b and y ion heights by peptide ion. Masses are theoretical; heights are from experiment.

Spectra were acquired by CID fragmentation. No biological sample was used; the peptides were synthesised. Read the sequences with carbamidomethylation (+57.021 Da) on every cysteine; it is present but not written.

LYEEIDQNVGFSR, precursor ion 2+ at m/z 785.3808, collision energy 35
262.151	13	y2
277.155	10	b2
340.180	1	y6^2
404.209	1	y7^2
406.197	8	b3
409.219	23	y3
461.723	1	y8^2
466.241	95	y4
518.265	1	y9^2
535.240	28	b4
565.309	27	y5
647.307	24	y11^2
648.324	30	b5
679.352	35	y6
728.839	7	y12^2
763.351	23	b6
807.411	29	y7
891.409	16	b7
922.438	100	y8
1005.452	11	b8
1035.522	37	y9
1104.521	54	b9
1161.542	15	b10
1164.564	31	y10
1293.607	19	y11
1308.611	25	b11
1395.643	4	b12
1456.670	1	y12

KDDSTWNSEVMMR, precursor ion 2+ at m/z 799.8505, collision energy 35
244.129	12	b2
306.159	7	y2
359.156	33	b3
367.161	7	b6^2
424.183	20	b7^2
437.200	32	y3
446.188	18	b4
532.220	16	b9^2
536.268	53	y4
547.236	14	b5
577.260	10	y9^2
647.274	26	b11^2
665.311	31	y5
678.290	26	y11^2
733.315	30	b6
735.803	100	y12^2
752.343	70	y6
847.358	14	b7
866.386	86	y7
934.390	5	b8
1052.465	91	y8
1063.433	23	b9
1153.513	39	y9
1162.501	16	b10
1240.545	65	y10
1293.542	20	b11
1355.572	40	y11
1424.582	35	b12
1470.599	70	y12

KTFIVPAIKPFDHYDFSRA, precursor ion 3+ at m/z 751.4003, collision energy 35
230.150	1	b2
246.156	1	y2
295.189	1	b5^2
298.145	1	y5^2
333.188	1	y3
377.218	1	b3
379.234	1	b7^2
435.776	1	b8^2
448.206	4	y7^2
480.257	8	y4
490.302	3	b4
505.720	1	y8^2
548.350	1	b10^2
579.254	1	y9^2
589.371	14	b5
595.283	3	y5
627.781	22	y10^2
679.398	7	b12^2
686.424	2	b6
691.828	4	y11^2
757.461	1	b7
758.347	3	y6
783.889	1	y13^2
829.459	3	b14^2
832.415	100	y14^2
870.545	7	b8
881.949	27	y15^2
886.972	7	b15^2
895.406	14	y7
938.491	12	y16^2
960.506	1	b16^2
998.640	5	b9
1010.433	3	y8
1012.025	34	y17^2
1062.549	40	y18^2
1082.073	1	b18^2
1095.693	1	b10
1157.501	1	y9
1242.761	1	b11
1254.554	13	y10
1357.788	1	b12
1382.649	2	y11
1495.733	1	y12
1566.770	1	y13
1663.823	1	y14

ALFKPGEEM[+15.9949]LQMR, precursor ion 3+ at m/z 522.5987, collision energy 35
175.119	1	y1
185.128	7	b2
274.155	1	y4^2
279.176	1	b5^2
306.159	2	y2
332.197	1	b3
347.672	1	y5^2
372.208	1	b7^2
412.194	2	y6^2
434.218	4	y3
460.292	1	b4
476.715	1	y7^2
505.226	9	y8^2
510.247	6	b9^2
547.302	3	y4
553.752	5	y9^2
557.345	1	b5
566.789	2	b10^2
614.366	1	b6
617.800	6	y10^2
691.334	100	y11^2
694.337	1	y5
696.339	1	b12^2
743.409	2	b7
747.876	2	y12^2
823.380	1	y6
872.451	1	b8
952.423	1	y7
1009.444	1	y8
1019.487	1	b9
1106.497	1	y9
1132.571	1	b10

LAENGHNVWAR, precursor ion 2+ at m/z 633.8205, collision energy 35
185.128	6	b2
246.156	15	y2
311.651	3	b6^2
314.171	9	b3
323.177	1	y5^2
391.706	20	y6^2
418.206	1	b8^2
420.217	9	y7^2
428.214	5	b4
432.235	78	y3
477.239	88	y8^2
485.235	9	b5
511.246	5	b9^2
531.304	45	y4
541.760	100	y9^2
577.279	83	y10^2
622.294	55	b6
645.347	71	y5
736.337	23	b7
782.406	46	y6
835.406	44	b8
839.427	66	y7
953.470	46	y8
1021.485	18	b9
1082.513	26	y9
1092.522	33	b10
1153.550	1	y10

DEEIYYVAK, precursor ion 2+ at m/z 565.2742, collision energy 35
218.150	7	y2
240.644	1	y4^2
245.077	38	b2
317.218	8	y3
322.176	1	y5^2
374.119	45	b3
378.718	1	y6^2
443.239	4	y7^2
480.282	27	y4
487.203	36	b4
643.345	100	y5
650.267	13	b5
756.429	60	y6
813.330	6	b6
885.472	82	y7
912.399	9	b7
983.436	7	b8
1014.514	1	y8

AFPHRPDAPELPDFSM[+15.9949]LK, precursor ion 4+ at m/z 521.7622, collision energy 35
204.120	1	y3^2
219.113	3	b2
227.116	2	b4^2
236.131	1	b6^3
260.197	12	y2
274.473	1	b7^3
298.152	1	b8^3
305.166	1	b5^2
316.166	1	b3
321.170	6	y5^2
373.517	2	b10^3
378.683	1	y6^2
407.232	5	y3
411.206	6	b7^2
411.212	6	b11^3
427.210	93	y7^2
446.725	2	b8^2
453.224	1	b4
481.905	8	b13^3
483.752	4	y8^2
494.264	23	y4
495.251	5	b9^2
530.928	2	b14^3
544.608	2	y14^3
548.273	1	y9^2
559.773	29	b10^2
559.939	29	b15^3
590.294	3	y15^3
596.800	2	y10^2
609.326	3	b5
616.315	100	b11^2
622.645	14	y16^3
632.318	2	y11^2
641.333	11	y5
646.645	2	b17^3
664.841	1	b12^2
671.668	1	y17^3
689.832	2	y12^2
706.378	3	b6
722.354	21	b13^2
738.358	1	y13^2
756.360	9	y6
816.409	2	y14^2
821.405	1	b7
839.405	1	b15^2
853.412	10	y7
892.442	1	b8
912.922	1	b16^2
966.496	1	y8
1118.538	1	b10
1263.629	1	y11

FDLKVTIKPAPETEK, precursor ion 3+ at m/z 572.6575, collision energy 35
189.105	1	y3^2
252.644	1	b4^2
263.103	9	b2
276.155	1	y2
302.153	3	y5^2
302.179	3	b5^2
376.187	2	b3
377.203	7	y3
386.198	45	y7^2
409.245	1	b7^2
450.245	10	y8^2
473.292	3	b8^2
504.282	2	b4
506.246	1	y4
506.787	1	y9^2
521.818	2	b9^2
557.311	10	y10^2
557.337	10	b10^2
603.298	44	y5
603.350	44	b5
606.845	18	y11^2
670.893	17	y12^2
674.336	7	y6
704.398	6	b6
720.909	2	b13^2
727.435	28	y13^2
771.388	100	y7
784.948	17	y14^2
785.430	17	b14^2
817.482	40	b7
899.483	3	y8
945.577	10	b8
1012.567	1	y9
1042.630	1	b9
1113.615	1	y10
1113.667	1	b10
1210.719	1	b11
1212.683	1	y11